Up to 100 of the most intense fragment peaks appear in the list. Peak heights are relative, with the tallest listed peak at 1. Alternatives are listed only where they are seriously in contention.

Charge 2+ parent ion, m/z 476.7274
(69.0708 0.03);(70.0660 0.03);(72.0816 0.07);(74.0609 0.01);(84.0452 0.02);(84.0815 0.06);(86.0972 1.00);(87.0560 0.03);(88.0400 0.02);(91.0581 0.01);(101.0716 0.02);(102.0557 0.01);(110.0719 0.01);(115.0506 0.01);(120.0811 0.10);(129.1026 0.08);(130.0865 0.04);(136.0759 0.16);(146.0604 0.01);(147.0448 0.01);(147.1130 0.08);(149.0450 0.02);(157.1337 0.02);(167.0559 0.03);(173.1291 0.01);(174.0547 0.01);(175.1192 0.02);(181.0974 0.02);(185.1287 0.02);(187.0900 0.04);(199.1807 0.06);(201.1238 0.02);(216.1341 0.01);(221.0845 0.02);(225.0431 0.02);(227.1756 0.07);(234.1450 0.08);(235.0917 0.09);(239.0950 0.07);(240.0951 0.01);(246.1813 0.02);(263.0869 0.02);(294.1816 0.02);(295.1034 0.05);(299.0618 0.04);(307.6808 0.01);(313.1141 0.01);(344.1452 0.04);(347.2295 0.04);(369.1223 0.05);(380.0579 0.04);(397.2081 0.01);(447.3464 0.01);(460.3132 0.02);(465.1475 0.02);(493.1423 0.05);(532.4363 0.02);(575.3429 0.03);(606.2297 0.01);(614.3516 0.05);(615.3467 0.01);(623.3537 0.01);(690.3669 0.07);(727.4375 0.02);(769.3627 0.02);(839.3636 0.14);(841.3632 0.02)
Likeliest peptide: IC(+45.99)DDLISK, 0.99
Elemental formula: C39H69N9O14S2
Precursor error: -0.3 ppm
Explained intensity: 63%
Cleavages seen: 7 of 7
Source protein: Transforming acidic coiled-coil-containing protein 3 (TACC3, Q9Y6A5)
Location: 827-834
Observed mass: 951.440 Da
Fragment ions: 84.0815 immonium K-17, 86.0972 immonium L/I, 88.0400 immonium D, 129.1026 y1-18, 130.0865 y1-17, 147.1130 y1, 173.1291 internal IS-28, 199.1807 internal LI-28, 201.1238 internal IS, 216.1341 y2-18, 227.1756 internal LI, 234.1450 y2, 235.0917 a2, 263.0869 b2, 344.1452 internal DDL, 347.2295 y3, 380.0579 internal C(+45.99)DD, 460.3132 y4, 465.1475 a4, 493.1423 b4, 575.3429 y5, 606.2297 b5, 690.3669 y6, 839.3636 y7

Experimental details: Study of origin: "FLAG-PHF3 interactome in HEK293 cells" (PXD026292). Biological source: Homo sapiens. The digesting enzyme was trypsin. Instrument and fragmentation method: Q Exactive, HCD.